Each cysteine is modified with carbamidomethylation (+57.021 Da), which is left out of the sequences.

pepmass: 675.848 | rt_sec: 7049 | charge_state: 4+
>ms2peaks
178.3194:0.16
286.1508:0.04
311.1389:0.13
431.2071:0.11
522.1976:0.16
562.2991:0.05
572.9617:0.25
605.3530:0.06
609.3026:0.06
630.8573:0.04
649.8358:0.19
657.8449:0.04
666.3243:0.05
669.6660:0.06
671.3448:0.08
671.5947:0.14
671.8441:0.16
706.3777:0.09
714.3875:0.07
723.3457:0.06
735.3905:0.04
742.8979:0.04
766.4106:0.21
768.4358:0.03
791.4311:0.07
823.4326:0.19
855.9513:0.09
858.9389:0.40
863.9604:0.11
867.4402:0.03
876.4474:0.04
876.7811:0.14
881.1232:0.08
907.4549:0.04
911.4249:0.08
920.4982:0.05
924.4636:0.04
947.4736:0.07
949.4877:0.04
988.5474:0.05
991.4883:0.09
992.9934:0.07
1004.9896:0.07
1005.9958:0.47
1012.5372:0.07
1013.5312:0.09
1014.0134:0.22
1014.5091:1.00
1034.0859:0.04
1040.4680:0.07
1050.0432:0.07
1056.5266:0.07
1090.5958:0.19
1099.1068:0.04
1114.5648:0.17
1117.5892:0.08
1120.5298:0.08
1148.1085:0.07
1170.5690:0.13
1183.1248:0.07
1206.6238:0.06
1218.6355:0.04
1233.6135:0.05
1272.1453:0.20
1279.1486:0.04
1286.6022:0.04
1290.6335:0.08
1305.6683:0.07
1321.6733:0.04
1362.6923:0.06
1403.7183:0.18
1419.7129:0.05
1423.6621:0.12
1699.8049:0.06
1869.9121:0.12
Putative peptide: QTCDEVLKELGIKNDPQLELAMR
Probability correct: 99%
Formula: C114H194N32O39S2; Calculated monoisotopic mass: 2699.3622 Da; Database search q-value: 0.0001; Measured neutral mass: 2699.363 Da
Fragment matches:
522.1976 → c4
649.8358 → z11^2
657.8449 → y11^2
671.3448 → precursor-H2O^4
671.5947 → precursor-NH3^4
671.8441 → precursor-NH3^4 isotope
706.3777 → z12^2
714.3875 → y12^2
742.8979 → y13^2
766.4106 → c13^2
791.4311 → z14^2
823.4326 → c14^2
855.9513 → z15^2
863.9604 → y15^2
991.4883 → c8
1034.0859 → y18^2
1050.0432 → c18^2
1056.5266 → z9
1090.5958 → z19^2
1114.5648 → c19^2
1120.5298 → c9
1148.1085 → z20^2
1170.5690 → z10
1206.6238 → c21^2
1233.6135 → c10
1272.1453 → c22^2
1290.6335 → c11
1403.7183 → c12

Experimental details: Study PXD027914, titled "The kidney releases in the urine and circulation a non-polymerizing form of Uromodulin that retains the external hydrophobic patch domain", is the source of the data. Conditions of this sample: organism: Homo sapiens; method: Orbitrap Fusion Lumos, trypsin digest, EThcD. Proteolysis: trypsin. Fragmentation mode: EThcD.